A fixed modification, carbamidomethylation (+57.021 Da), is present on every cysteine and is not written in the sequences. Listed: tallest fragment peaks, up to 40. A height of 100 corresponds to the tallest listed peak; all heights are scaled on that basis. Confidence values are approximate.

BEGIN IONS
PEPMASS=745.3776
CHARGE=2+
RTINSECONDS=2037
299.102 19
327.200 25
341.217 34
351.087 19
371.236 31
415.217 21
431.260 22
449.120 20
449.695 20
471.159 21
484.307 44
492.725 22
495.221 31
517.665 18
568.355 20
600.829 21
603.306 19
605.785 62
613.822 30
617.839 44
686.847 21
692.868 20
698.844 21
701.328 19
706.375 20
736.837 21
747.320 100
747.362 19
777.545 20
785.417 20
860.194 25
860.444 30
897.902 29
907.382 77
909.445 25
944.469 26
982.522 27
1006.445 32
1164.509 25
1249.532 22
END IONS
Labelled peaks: 907.382 (y8), 1006.445 (y9 +V), 1164.509 (y11 +SA), 484.307 (b5), 495.221 (y9-NH3^2), 686.847 (y13-H2O^2)
Call: VLLSAVSGEDTQDR
Reliability: uncertain
Other contenders: none
Observed mass: 1488.741 Da

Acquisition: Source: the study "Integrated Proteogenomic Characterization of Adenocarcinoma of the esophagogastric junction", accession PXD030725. Sample organism: Homo sapiens. Recorded for this sample: material: esophagogastric junction tissue. Digestion protease: trypsin. Instrument | autoflex.